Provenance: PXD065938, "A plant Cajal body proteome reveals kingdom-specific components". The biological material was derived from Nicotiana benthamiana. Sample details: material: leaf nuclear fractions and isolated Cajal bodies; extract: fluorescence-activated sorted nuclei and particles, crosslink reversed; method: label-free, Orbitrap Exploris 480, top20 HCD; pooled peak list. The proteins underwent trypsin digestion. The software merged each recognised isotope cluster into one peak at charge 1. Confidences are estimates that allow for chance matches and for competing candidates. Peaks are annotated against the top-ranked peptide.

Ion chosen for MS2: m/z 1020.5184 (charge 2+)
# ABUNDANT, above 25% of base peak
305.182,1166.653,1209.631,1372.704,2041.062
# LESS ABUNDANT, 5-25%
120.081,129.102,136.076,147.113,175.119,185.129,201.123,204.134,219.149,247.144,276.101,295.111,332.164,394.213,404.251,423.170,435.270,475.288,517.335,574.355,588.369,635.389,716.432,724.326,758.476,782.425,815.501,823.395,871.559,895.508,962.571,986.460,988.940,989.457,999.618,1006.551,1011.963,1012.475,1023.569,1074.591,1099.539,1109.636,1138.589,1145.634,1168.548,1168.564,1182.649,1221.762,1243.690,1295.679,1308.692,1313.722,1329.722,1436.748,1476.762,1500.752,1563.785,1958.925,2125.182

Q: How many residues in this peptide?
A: It has 18 residues.

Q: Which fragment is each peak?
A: 305.182 is y3; 120.081 is imm. F; 404.251 is y4; 332.164 is b3; 204.134 is y2; 147.113 is y1; 588.369 is y6; 716.432 is y7; 129.102 is y1-H2O; 517.335 is y5; 185.129 is b2

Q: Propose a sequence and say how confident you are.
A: LAM[+15.9949]FSM[+15.9949]FGFFIQAIVTGK
Est. probability: 99%